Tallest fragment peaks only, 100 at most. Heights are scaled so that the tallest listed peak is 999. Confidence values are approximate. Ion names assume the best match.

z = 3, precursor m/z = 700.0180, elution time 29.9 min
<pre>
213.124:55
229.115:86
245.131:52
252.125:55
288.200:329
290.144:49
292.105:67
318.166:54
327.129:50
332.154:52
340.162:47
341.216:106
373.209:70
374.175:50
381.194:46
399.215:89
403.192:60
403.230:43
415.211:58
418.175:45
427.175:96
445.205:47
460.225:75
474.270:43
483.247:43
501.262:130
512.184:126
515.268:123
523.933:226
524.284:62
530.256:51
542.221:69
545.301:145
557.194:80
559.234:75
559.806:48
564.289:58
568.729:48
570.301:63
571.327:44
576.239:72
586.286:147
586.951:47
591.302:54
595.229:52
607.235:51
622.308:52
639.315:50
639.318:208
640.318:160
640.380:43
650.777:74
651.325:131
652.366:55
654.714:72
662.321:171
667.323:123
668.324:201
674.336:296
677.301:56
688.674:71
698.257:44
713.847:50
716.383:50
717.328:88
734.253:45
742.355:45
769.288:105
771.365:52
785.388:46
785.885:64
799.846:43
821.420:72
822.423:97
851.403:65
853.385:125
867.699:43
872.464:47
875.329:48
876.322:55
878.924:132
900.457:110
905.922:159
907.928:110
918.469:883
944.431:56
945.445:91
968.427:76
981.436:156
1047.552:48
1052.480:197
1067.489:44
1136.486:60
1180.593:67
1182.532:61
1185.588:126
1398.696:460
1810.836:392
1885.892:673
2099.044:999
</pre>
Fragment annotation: 288.200 y2 | 403.230 y3 | 445.205 int. PFEA | 474.270 y4 | 515.268 y9-NH3 2+ | 530.256 b5 | 545.301 y5 | 586.286 y17 3+ | 639.318 b13 2+ | 662.321 y19 3+ | 667.323 b6 | 674.336 y6 | 821.420 y7 | 853.385 b8 | 878.924 y17 2+ | 900.457 y8-H2O | 905.922 b18 2+ | 918.469 y8 | 981.436 b10 | 1052.480 b11 | 1180.593 b12 | 1810.836 b18 | 1885.892 y18
Proposed sequence: LVEGMHGEGAAKPFEAADIR
ID confidence: secure
Mods: none
Formula: C91H144N26O29S
Calculated monoisotopic mass: 2097.0313 Da
Precursor mass error: +0.4 ppm
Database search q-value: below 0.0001
Protein match: alpha-L-fucosidase (CCNA_00837, A0A0H3C6F1)
Protein positions: 443-462
Taxon: Caulobacter vibrioides
Neutral mass: 2097.032 Da
Residues whose order the peaks leave open: G4-M5, G7-E8, G9-A10, I19-R20
Looks chimeric with: TLSAQMEGQLPPK, 2+, precursor 700.36. Ions: 341.216 y3 | 373.209 b4 | 501.262 b5 | 1185.588 y11

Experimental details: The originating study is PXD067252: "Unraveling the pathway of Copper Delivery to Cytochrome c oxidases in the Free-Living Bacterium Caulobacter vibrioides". The sample comes from Caulobacter vibrioides NA1000. Conditions of this sample: strain: NA1000; material: whole cells. Proteolytic enzyme: trypsin. Spectrometer: timsTOF Pro.